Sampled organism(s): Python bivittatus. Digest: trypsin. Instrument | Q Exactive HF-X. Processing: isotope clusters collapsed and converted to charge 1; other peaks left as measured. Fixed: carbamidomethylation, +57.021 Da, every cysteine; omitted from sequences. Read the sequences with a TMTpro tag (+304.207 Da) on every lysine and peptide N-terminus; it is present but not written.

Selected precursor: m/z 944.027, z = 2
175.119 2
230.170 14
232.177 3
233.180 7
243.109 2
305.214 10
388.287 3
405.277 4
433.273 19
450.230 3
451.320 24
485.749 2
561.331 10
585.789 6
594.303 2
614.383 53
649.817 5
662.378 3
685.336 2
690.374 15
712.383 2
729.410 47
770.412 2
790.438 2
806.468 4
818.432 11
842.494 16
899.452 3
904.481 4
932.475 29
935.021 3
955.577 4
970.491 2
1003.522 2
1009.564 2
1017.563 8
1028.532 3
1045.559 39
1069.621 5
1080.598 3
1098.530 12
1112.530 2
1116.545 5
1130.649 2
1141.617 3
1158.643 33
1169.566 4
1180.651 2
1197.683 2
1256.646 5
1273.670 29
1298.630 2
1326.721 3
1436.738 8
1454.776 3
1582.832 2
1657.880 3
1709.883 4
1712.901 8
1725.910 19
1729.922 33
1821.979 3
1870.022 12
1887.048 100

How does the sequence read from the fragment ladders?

The 2+ precursor ion, m/z 944.027, has neutral mass 1886.039 Da.

y ions: C-terminus first, starting mass water plus a proton (19.018):
y1 451.320: +432.302 = K(+304.21)
y2 614.383: +163.063 = Y
y3 729.410: +115.027 = a gap consistent with D
y4 842.494: +113.084 = L/I
y5 955.577: +113.083 = L/I
y6 1069.621: +114.044 = N
y7 1197.683: +128.062 = Q
y8 1326.721: +129.038 = E
y9 1454.776: +128.055 = Q
Gap between the last y ion and the whole peptide (MH+): 432.27 = Q with the terminal +304.21

We read the b series from the N-terminus, starting from a proton (1.007):
b1 433.273: +432.266 = Q with the terminal +304.21
b2 561.331: +128.058 = Q
b3 690.374: +129.043 = E
b4 818.432: +128.058 = Q
b5 932.475: +114.043 = N
b6 1045.559: +113.084 = L/I
b7 1158.643: +113.084 = L/I
b8 1273.670: +115.027 = a gap consistent with D
b9 1436.738: +163.068 = Y
(MH+ - H2O) less the final b ion: 432.30 = K(+304.21)

The steps fix QQEQNLL[115.027]YK, where a mass stands for residues that they leave open. Read L as L or I.

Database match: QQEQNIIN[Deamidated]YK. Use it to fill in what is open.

N[Deamidated] accounts for the 115.027 gap (calc. 115.027).
The peptide's calculated mass is 1886.039 Da.

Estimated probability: 99%
Peak labels: 243.11 -> internal QN | 305.21 -> cleaved tag | 405.28 -> a1 | 433.27 -> b1 | 451.32 -> y1 | 561.33 -> b2 | 614.38 -> y2 | 662.38 -> a3 | 690.37 -> b3 | 712.38 -> y3-NH3 | 729.41 -> y3 | 790.44 -> a4 | 818.43 -> b4 | 842.49 -> y4 | 904.48 -> a5 | 932.48 -> b5 | 935.02 -> prec-H2O++ | 955.58 -> y5 | 1017.56 -> a6 | 1028.53 -> b6-NH3 | 1045.56 -> b6 | 1069.62 -> y6 | 1130.65 -> a7 | 1141.62 -> b7-NH3 | 1158.64 -> b7 | 1180.65 -> y7-NH3 | 1197.68 -> y7 | 1256.65 -> b8-NH3 | 1273.67 -> b8 | 1326.72 -> y8 | 1436.74 -> b9 | 1454.78 -> y9 | 1887.05 -> prec